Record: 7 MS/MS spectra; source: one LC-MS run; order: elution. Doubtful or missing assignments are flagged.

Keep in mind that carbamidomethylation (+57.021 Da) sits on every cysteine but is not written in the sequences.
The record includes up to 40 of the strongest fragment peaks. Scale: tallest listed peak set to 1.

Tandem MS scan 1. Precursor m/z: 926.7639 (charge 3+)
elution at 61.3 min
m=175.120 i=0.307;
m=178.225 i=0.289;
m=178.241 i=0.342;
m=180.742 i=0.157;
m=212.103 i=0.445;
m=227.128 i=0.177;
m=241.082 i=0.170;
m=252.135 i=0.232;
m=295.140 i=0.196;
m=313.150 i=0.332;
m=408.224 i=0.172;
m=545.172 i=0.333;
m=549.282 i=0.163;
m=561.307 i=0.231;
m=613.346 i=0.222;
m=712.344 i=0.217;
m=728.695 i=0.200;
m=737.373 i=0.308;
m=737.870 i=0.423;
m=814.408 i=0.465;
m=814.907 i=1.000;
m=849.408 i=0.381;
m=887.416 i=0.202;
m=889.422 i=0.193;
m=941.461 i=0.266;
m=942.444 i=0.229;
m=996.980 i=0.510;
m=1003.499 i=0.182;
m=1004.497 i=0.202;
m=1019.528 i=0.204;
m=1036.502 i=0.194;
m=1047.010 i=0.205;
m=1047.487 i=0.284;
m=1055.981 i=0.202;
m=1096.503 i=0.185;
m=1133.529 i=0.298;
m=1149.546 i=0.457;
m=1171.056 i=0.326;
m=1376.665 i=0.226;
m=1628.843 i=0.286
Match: LPNTYPNSPS[+79.9663]PGPGGLGGSVHYATMAR
Estimated probability: 50%
Could also be: LPNTYPNS[+79.9663]PSPGPGGLGGSVHYATMAR (confidence 30%)
The doubt is over which residue is modified.
Annotation, taking the likeliest candidate:
m=175.120 i=0.307 y1+;
m=178.225 i=0.289 ?;
m=178.241 i=0.342 ?;
m=180.742 i=0.157 ?;
m=212.103 i=0.445 internal GPG;
m=227.128 i=0.177 ?;
m=241.082 i=0.170 ?;
m=252.135 i=0.232 internal PGP;
m=295.140 i=0.196 internal PNT-H2O;
m=313.150 i=0.332 internal PNT;
m=408.224 i=0.172 b4-H2O+;
m=545.172 i=0.333 ?;
m=549.282 i=0.163 y5+;
m=561.307 i=0.231 ?;
m=613.346 i=0.222 ?;
m=712.344 i=0.217 y6+;
m=728.695 i=0.200 ?;
m=737.373 i=0.308 y15++;
m=737.870 i=0.423 y15++ iso1;
m=814.408 i=0.465 y17++;
m=814.907 i=1.000 ?;
m=849.408 i=0.381 y7+;
m=887.416 i=0.202 b8+;
m=889.422 i=0.193 ?;
m=941.461 i=0.266 ?;
m=942.444 i=0.229 ?;
m=996.980 i=0.510 ?;
m=1003.499 i=0.182 ?;
m=1004.497 i=0.202 ?;
m=1019.528 i=0.204 ?;
m=1036.502 i=0.194 ?;
m=1047.010 i=0.205 ?;
m=1047.487 i=0.284 ?;
m=1055.981 i=0.202 ?;
m=1096.503 i=0.185 ?;
m=1133.529 i=0.298 ?;
m=1149.546 i=0.457 y11+;
m=1171.056 i=0.326 ?;
m=1376.665 i=0.226 y14+;
m=1628.843 i=0.286 ?

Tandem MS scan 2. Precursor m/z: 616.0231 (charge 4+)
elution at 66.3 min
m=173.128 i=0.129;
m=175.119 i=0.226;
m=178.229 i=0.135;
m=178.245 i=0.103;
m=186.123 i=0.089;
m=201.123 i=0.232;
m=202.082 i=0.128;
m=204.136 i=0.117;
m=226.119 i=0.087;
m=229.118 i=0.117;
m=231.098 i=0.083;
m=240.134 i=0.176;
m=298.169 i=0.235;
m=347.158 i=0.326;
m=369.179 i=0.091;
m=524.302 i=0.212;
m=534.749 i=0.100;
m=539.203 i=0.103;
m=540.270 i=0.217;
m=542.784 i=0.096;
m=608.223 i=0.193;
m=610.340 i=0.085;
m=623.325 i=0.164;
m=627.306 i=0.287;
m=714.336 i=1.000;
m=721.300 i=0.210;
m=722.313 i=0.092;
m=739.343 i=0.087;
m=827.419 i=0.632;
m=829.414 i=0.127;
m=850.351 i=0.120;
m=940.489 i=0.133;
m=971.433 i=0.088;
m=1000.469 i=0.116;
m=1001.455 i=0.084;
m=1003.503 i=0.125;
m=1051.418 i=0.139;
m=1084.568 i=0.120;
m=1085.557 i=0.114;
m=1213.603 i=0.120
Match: RSS[+79.9663]AGS[+79.9663]LESNVEGSIISSPHMR
Estimated probability: 45%
Could also be: RS[+79.9663]SAGS[+79.9663]LESNVEGSIISSPHMR (confidence 45%); RS[+79.9663]S[+79.9663]AGSLESNVEGSIISSPHMR (confidence 10%)
The doubt is over which residue is modified.
Annotation, taking the likeliest candidate:
m=173.128 i=0.129 internal SI-CO;
m=175.119 i=0.226 y1+;
m=178.229 i=0.135 ?;
m=178.245 i=0.103 ?;
m=186.123 i=0.089 ?;
m=201.123 i=0.232 internal SI;
m=202.082 i=0.128 internal SN;
m=204.136 i=0.117 ?;
m=226.119 i=0.087 ?;
m=229.118 i=0.117 internal VE;
m=231.098 i=0.083 ?;
m=240.134 i=0.176 ?;
m=298.169 i=0.235 ?;
m=347.158 i=0.326 ?;
m=369.179 i=0.091 ?;
m=524.302 i=0.212 ?;
m=534.749 i=0.100 ?;
m=539.203 i=0.103 b5+;
m=540.270 i=0.217 y4+;
m=542.784 i=0.096 y10++;
m=608.223 i=0.193 b6-H3PO4+;
m=610.340 i=0.085 ?;
m=623.325 i=0.164 ?;
m=627.306 i=0.287 y5+;
m=714.336 i=1.000 y6+;
m=721.300 i=0.210 b7-H3PO4+;
m=722.313 i=0.092 ?;
m=739.343 i=0.087 ?;
m=827.419 i=0.632 y7+;
m=829.414 i=0.127 ?;
m=850.351 i=0.120 b8-H3PO4+;
m=940.489 i=0.133 y8+;
m=971.433 i=0.088 ?;
m=1000.469 i=0.116 ?;
m=1001.455 i=0.084 ?;
m=1003.503 i=0.125 ?;
m=1051.418 i=0.139 b10-H3PO4+;
m=1084.568 i=0.120 y10+;
m=1085.557 i=0.114 ?;
m=1213.603 i=0.120 y11+

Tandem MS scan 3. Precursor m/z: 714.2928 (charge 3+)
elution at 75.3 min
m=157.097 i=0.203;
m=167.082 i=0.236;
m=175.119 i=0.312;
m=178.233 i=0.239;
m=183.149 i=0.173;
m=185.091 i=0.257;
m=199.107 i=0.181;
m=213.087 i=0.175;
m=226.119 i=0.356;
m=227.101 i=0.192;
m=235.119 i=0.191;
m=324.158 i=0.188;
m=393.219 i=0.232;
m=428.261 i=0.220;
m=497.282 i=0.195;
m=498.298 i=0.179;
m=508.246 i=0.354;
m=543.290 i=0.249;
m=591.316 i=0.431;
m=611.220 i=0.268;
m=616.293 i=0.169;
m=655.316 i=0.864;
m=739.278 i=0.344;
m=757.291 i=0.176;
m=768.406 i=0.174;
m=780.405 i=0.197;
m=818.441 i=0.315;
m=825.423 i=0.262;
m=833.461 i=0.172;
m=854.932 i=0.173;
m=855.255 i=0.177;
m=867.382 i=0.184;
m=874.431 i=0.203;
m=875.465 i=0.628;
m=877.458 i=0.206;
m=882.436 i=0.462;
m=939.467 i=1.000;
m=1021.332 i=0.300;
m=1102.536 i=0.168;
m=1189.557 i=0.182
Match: GASS[+79.9663]PDMEPSYGGGLFDM[+15.9949]VK
Estimated probability: 85%
Could also be: GAS[+79.9663]SPDMEPSYGGGLFDM[+15.9949]VK (confidence 15%)
The doubt is over which residue is modified.
Precursor mass error: +1.7 ppm
Annotation, taking the likeliest candidate:
m=157.097 i=0.203 ?;
m=167.082 i=0.236 ?;
m=175.119 i=0.312 ?;
m=178.233 i=0.239 ?;
m=183.149 i=0.173 ?;
m=185.091 i=0.257 ?;
m=199.107 i=0.181 ?;
m=213.087 i=0.175 ?;
m=226.119 i=0.356 ?;
m=227.101 i=0.192 ?;
m=235.119 i=0.191 ?;
m=324.158 i=0.188 ?;
m=393.219 i=0.232 y3+;
m=428.261 i=0.220 ?;
m=497.282 i=0.195 ?;
m=498.298 i=0.179 ?;
m=508.246 i=0.354 y4+;
m=543.290 i=0.249 ?;
m=591.316 i=0.431 y5-CH4SO+;
m=611.220 i=0.268 ?;
m=616.293 i=0.169 ?;
m=655.316 i=0.864 y5+;
m=739.278 i=0.344 ?;
m=757.291 i=0.176 b8-H3PO4+;
m=768.406 i=0.174 y6+;
m=780.405 i=0.197 ?;
m=818.441 i=0.315 y8-CH4SO+;
m=825.423 i=0.262 y7+;
m=833.461 i=0.172 ?;
m=854.932 i=0.173 ?;
m=855.255 i=0.177 b8+;
m=867.382 i=0.184 ?;
m=874.431 i=0.203 ?;
m=875.465 i=0.628 y9-CH4SO+;
m=877.458 i=0.206 ?;
m=882.436 i=0.462 y8+;
m=939.467 i=1.000 y9+;
m=1021.332 i=0.300 b10-H2O+;
m=1102.536 i=0.168 y10+;
m=1189.557 i=0.182 y11+

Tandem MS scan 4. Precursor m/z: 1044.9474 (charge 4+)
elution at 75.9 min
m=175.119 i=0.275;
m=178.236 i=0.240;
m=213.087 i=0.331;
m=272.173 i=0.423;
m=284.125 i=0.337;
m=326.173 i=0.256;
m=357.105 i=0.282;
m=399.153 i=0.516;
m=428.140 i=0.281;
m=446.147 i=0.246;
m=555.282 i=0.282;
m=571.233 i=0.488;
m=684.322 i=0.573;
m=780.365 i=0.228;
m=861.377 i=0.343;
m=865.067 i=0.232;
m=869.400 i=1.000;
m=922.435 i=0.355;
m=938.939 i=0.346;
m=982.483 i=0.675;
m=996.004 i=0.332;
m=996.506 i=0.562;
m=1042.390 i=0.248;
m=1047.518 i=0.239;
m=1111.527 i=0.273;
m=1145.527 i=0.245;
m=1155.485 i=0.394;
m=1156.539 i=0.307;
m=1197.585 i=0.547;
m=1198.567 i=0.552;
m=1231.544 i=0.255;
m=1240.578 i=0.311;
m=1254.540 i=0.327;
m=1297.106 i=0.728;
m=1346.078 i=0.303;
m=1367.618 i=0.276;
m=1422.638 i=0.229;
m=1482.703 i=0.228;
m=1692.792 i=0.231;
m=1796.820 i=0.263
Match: S[+79.9663]ASQDRLEDVTTHHPWPCSTS[+79.9663]QDALSQLGQEGWHR
Estimated probability: 10%
Could also be: S[+79.9663]ASQDRLEDVTTHHPWPCS[+79.9663]TSQDALSQLGQEGWHR (confidence 10%); SAS[+79.9663]QDRLEDVTTHHPWPCSTS[+79.9663]QDALSQLGQEGWHR (confidence 5%); SAS[+79.9663]QDRLEDVTTHHPWPCS[+79.9663]TSQDALSQLGQEGWHR (confidence 5%)
The doubt is over which residue is modified.
Annotation, taking the likeliest candidate:
m=175.119 i=0.275 y1+;
m=178.236 i=0.240 ?;
m=213.087 i=0.331 ?;
m=272.173 i=0.423 ?;
m=284.125 i=0.337 ?;
m=326.173 i=0.256 ?;
m=357.105 i=0.282 ?;
m=399.153 i=0.516 ?;
m=428.140 i=0.281 ?;
m=446.147 i=0.246 ?;
m=555.282 i=0.282 y4+;
m=571.233 i=0.488 ?;
m=684.322 i=0.573 y5+;
m=780.365 i=0.228 b14-H3PO4++;
m=861.377 i=0.343 ?;
m=865.067 i=0.232 ?;
m=869.400 i=1.000 y7+;
m=922.435 i=0.355 ?;
m=938.939 i=0.346 ?;
m=982.483 i=0.675 y8+;
m=996.004 i=0.332 ?;
m=996.506 i=0.562 ?;
m=1042.390 i=0.248 ?;
m=1047.518 i=0.239 ?;
m=1111.527 i=0.273 ?;
m=1145.527 i=0.245 ?;
m=1155.485 i=0.394 ?;
m=1156.539 i=0.307 ?;
m=1197.585 i=0.547 y10+;
m=1198.567 i=0.552 ?;
m=1231.544 i=0.255 ?;
m=1240.578 i=0.311 ?;
m=1254.540 i=0.327 ?;
m=1297.106 i=0.728 ?;
m=1346.078 i=0.303 ?;
m=1367.618 i=0.276 ?;
m=1422.638 i=0.229 ?;
m=1482.703 i=0.228 ?;
m=1692.792 i=0.231 ?;
m=1796.820 i=0.263 ?

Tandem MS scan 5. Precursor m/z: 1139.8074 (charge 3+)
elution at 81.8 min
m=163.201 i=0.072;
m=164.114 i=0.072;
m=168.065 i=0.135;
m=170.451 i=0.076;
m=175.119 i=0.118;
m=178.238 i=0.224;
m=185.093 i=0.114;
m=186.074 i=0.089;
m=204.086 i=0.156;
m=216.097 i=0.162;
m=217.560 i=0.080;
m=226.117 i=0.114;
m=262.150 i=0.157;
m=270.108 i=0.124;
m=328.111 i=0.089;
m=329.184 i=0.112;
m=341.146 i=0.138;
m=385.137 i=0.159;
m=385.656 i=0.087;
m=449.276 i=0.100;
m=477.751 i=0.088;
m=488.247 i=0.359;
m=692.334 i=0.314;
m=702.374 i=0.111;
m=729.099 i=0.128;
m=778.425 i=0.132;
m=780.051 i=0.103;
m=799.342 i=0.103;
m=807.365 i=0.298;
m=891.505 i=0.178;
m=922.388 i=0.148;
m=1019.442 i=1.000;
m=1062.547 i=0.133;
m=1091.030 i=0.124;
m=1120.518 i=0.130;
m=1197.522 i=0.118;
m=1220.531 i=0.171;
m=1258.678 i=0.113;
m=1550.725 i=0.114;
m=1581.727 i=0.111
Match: SQLQALHIGMDS[+79.9663]SSIGS[+79.9663]GPGDAEPDDGFPESR
Estimated probability: 20%
Could also be: SQLQALHIGMDSS[+79.9663]SIGS[+79.9663]GPGDAEPDDGFPESR (confidence 15%); SQLQALHIGMDSSS[+79.9663]IGS[+79.9663]GPGDAEPDDGFPESR (confidence 15%); SQLQALHIGMDS[+79.9663]SS[+79.9663]IGSGPGDAEPDDGFPESR (confidence 15%)
The doubt is over which residue is modified.
Annotation, taking the likeliest candidate:
m=163.201 i=0.072 ?;
m=164.114 i=0.072 ?;
m=168.065 i=0.135 ?;
m=170.451 i=0.076 ?;
m=175.119 i=0.118 y1+;
m=178.238 i=0.224 ?;
m=185.093 i=0.114 ?;
m=186.074 i=0.089 ?;
m=204.086 i=0.156 ?;
m=216.097 i=0.162 b2+;
m=217.560 i=0.080 ?;
m=226.117 i=0.114 ?;
m=262.150 i=0.157 y2+;
m=270.108 i=0.124 internal PGD;
m=328.111 i=0.089 internal PDD;
m=329.184 i=0.112 b3+;
m=341.146 i=0.138 internal PGDA;
m=385.137 i=0.159 internal PDDG;
m=385.656 i=0.087 ?;
m=449.276 i=0.100 ?;
m=477.751 i=0.088 ?;
m=488.247 i=0.359 y4+;
m=692.334 i=0.314 y6+;
m=702.374 i=0.111 ?;
m=729.099 i=0.128 ?;
m=778.425 i=0.132 b7+;
m=780.051 i=0.103 ?;
m=799.342 i=0.103 ?;
m=807.365 i=0.298 y7+;
m=891.505 i=0.178 b8+;
m=922.388 i=0.148 y8+;
m=1019.442 i=1.000 y9+;
m=1062.547 i=0.133 b10-NH3+;
m=1091.030 i=0.124 ?;
m=1120.518 i=0.130 ?;
m=1197.522 i=0.118 ?;
m=1220.531 i=0.171 ?;
m=1258.678 i=0.113 ?;
m=1550.725 i=0.114 ?;
m=1581.727 i=0.111 ?

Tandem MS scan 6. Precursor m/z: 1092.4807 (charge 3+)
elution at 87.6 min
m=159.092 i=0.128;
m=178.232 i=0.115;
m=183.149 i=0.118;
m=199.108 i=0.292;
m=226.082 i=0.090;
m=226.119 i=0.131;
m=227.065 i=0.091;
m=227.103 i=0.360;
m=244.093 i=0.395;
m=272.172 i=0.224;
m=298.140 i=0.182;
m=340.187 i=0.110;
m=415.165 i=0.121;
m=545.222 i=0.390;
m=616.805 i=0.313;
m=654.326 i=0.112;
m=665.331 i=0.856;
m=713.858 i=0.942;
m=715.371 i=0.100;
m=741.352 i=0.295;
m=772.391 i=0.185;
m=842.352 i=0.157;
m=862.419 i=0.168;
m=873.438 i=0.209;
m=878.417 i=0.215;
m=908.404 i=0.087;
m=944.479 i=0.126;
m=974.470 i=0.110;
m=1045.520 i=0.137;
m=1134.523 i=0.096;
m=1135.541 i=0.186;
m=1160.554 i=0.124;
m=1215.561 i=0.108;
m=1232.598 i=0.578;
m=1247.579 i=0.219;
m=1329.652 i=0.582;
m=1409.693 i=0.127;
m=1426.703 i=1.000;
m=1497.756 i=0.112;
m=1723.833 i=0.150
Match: S[+79.9663]GAWFFGSGPQQPSQDGTLSDTATGAGSEVPR
Estimated probability: 65%
Could also be: SGAWFFGS[+79.9663]GPQQPSQDGTLSDTATGAGSEVPR (confidence 10%); SGAWFFGSGPQQPS[+79.9663]QDGTLSDTATGAGSEVPR (confidence 5%); SGAWFFGSGPQQPSQDGT[+79.9663]LSDTATGAGSEVPR (confidence 5%)
The doubt is over which residue is modified.
Annotation, taking the likeliest candidate:
m=159.092 i=0.128 immonium W;
m=178.232 i=0.115 ?;
m=183.149 i=0.118 ?;
m=199.108 i=0.292 ?;
m=226.082 i=0.090 ?;
m=226.119 i=0.131 ?;
m=227.065 i=0.091 ?;
m=227.103 i=0.360 ?;
m=244.093 i=0.395 ?;
m=272.172 i=0.224 y2+;
m=298.140 i=0.182 ?;
m=340.187 i=0.110 ?;
m=415.165 i=0.121 ?;
m=545.222 i=0.390 ?;
m=616.805 i=0.313 ?;
m=654.326 i=0.112 ?;
m=665.331 i=0.856 ?;
m=713.858 i=0.942 ?;
m=715.371 i=0.100 y7+;
m=741.352 i=0.295 ?;
m=772.391 i=0.185 y8+;
m=842.352 i=0.157 ?;
m=862.419 i=0.168 ?;
m=873.438 i=0.209 y9+;
m=878.417 i=0.215 ?;
m=908.404 i=0.087 ?;
m=944.479 i=0.126 y10+;
m=974.470 i=0.110 ?;
m=1045.520 i=0.137 y11+;
m=1134.523 i=0.096 ?;
m=1135.541 i=0.186 ?;
m=1160.554 i=0.124 y12+;
m=1215.561 i=0.108 ?;
m=1232.598 i=0.578 ?;
m=1247.579 i=0.219 y13+;
m=1329.652 i=0.582 ?;
m=1409.693 i=0.127 ?;
m=1426.703 i=1.000 ?;
m=1497.756 i=0.112 ?;
m=1723.833 i=0.150 ?

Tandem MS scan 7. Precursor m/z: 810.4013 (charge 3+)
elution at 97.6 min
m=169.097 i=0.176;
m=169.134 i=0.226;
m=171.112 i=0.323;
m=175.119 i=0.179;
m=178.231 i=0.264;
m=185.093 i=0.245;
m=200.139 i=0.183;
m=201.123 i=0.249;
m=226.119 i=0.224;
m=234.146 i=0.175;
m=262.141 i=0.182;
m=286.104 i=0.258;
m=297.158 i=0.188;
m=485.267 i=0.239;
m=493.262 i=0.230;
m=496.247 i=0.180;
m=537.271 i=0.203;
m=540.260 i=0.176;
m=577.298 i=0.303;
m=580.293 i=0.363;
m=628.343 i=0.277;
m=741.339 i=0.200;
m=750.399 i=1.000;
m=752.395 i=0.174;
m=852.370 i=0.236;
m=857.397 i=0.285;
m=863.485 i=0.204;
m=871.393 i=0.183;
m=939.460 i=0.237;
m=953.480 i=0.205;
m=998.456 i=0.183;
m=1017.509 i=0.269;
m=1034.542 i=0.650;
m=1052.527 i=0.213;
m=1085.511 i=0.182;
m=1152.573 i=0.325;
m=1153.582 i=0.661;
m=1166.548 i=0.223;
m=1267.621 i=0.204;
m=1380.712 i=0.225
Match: GLGS[+79.9663]DLDSSLASLVGNLGISGTTSK
Estimated probability: 25%
Could also be: GLGSDLDSSLAS[+79.9663]LVGNLGISGTTSK (confidence 25%); GLGSDLDSS[+79.9663]LASLVGNLGISGTTSK (confidence 20%); GLGSDLDS[+79.9663]SLASLVGNLGISGTTSK (confidence 20%)
The doubt is over which residue is modified.
Annotation, taking the likeliest candidate:
m=169.097 i=0.176 ?;
m=169.134 i=0.226 ?;
m=171.112 i=0.323 b2+;
m=175.119 i=0.179 ?;
m=178.231 i=0.264 ?;
m=185.093 i=0.245 ?;
m=200.139 i=0.183 a3+;
m=201.123 i=0.249 ?;
m=226.119 i=0.224 ?;
m=234.146 i=0.175 y2+;
m=262.141 i=0.182 ?;
m=286.104 i=0.258 ?;
m=297.158 i=0.188 b4-H3PO4+;
m=485.267 i=0.239 ?;
m=493.262 i=0.230 y5+;
m=496.247 i=0.180 ?;
m=537.271 i=0.203 ?;
m=540.260 i=0.176 ?;
m=577.298 i=0.303 ?;
m=580.293 i=0.363 y6+;
m=628.343 i=0.277 ?;
m=741.339 i=0.200 ?;
m=750.399 i=1.000 y8+;
m=752.395 i=0.174 ?;
m=852.370 i=0.236 ?;
m=857.397 i=0.285 ?;
m=863.485 i=0.204 y9+;
m=871.393 i=0.183 ?;
m=939.460 i=0.237 ?;
m=953.480 i=0.205 ?;
m=998.456 i=0.183 ?;
m=1017.509 i=0.269 y11-NH3+;
m=1034.542 i=0.650 y11+;
m=1052.527 i=0.213 ?;
m=1085.511 i=0.182 b12-H3PO4+;
m=1152.573 i=0.325 ?;
m=1153.582 i=0.661 ?;
m=1166.548 i=0.223 ?;
m=1267.621 i=0.204 ?;
m=1380.712 i=0.225 ?

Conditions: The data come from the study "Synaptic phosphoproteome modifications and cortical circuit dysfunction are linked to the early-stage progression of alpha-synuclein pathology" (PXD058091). Derived from Mus musculus. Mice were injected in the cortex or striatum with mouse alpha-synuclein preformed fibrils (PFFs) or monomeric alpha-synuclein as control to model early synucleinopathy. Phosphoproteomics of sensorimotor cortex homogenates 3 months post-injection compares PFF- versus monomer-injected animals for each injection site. Conditions of this sample: strain: C57; material: sensorimotor cortex homogenate; treatment: alpha-synuclein preformed fibrils; time: 3 months post-injection; extract: phosphopeptide enrichment (PolyMAC). Proteolysis was carried out with trypsin. Instrument: Orbitrap Fusion Lumos (fragmentation by HCD).